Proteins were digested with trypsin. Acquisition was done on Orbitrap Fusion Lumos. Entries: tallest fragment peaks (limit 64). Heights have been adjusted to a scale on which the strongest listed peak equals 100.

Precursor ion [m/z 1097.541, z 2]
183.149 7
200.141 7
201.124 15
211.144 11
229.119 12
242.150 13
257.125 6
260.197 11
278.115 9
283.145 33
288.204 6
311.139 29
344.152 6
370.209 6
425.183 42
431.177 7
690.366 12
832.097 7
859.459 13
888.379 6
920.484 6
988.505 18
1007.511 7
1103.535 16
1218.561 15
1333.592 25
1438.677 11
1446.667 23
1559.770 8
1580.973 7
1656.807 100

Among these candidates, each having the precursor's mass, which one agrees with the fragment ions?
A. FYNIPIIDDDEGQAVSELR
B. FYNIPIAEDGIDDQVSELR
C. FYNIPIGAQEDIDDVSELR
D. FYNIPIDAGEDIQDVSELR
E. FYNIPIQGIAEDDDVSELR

Option A.

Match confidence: 99%
Assigned peaks:
| m/z | ion |
|---|---|
| 183.149 | int. IP-CO |
| 201.124 | int. ID-CO |
| 211.144 | int. IP |
| 229.119 | int. ID |
| 257.125 | int. GQA |
| 278.115 | int. YN |
| 283.145 | a2+ |
| 288.204 | y2+ |
| 311.139 | b2+ |
| 425.183 | b3+ |
| 859.459 | y8+ |
| 988.505 | y9+ |
| 1103.535 | y10+ |
| 1218.561 | y11+ |
| 1333.592 | y12+ |
| 1446.667 | y13+ |
| 1559.770 | y14+ |
| 1656.807 | y15+ |